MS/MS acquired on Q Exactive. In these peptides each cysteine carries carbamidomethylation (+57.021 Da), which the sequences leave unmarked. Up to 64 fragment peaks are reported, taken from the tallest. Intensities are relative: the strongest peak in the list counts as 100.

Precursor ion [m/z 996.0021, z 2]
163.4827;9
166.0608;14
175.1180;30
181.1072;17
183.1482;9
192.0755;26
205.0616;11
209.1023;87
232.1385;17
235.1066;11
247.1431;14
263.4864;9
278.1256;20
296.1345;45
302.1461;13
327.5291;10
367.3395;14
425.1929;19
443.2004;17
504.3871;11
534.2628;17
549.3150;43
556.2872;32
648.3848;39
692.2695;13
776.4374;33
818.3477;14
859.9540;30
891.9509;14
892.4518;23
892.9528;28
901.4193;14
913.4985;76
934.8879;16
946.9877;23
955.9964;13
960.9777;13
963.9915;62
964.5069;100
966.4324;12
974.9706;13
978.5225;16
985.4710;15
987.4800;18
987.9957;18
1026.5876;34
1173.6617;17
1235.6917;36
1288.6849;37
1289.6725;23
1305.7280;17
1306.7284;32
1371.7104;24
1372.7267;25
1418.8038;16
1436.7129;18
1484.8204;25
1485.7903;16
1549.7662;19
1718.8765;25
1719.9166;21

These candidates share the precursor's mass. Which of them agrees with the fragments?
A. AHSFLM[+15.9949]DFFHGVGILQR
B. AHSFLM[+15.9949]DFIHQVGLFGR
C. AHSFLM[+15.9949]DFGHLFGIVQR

Answer: B (AHSFLM[+15.9949]DFIHQVGLFGR). Matched b and y ion counts: 10 for A, 15 for B and 10 for C.

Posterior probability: 99%
Labelled peaks: 175.1180: y1 +R; 232.1385: y2 +G; 549.3150: y5 +GLF; 648.3848: y6 +V; 776.4374: y7 +Q; 913.4985: y8 +H; 1026.5876: y9 +I; 1173.6617: y10 +F; 1288.6849: y11 +D; 891.9509: y15 2+; 209.1023: b2 +AH; 296.1345: b3 +S; 443.2004: b4 +F; 556.2872: b5 +L; 818.3477: b7 +M[+15.9949]D; 1371.7104: y12-CH4SO; 1718.8765: y15-CH4SO; 859.9540: y15-CH4SO 2+; 278.1256: b3-H2O; 425.1929: b4-H2O; 901.4193: b8-CH4SO; 181.1072: a2; 963.9915: precursor-CH4SO 2+; 987.4800: precursor-NH3 2+; 235.1066: internal SF; 892.4518: y15 2+ 13C; 892.9528: y15 2+ 13C2; 964.5069: precursor-CH4SO 2+ 13C; 987.9957: precursor-NH3 2+ 13C; 1289.6725: y11 13C; 1372.7267: y12-CH4SO 13C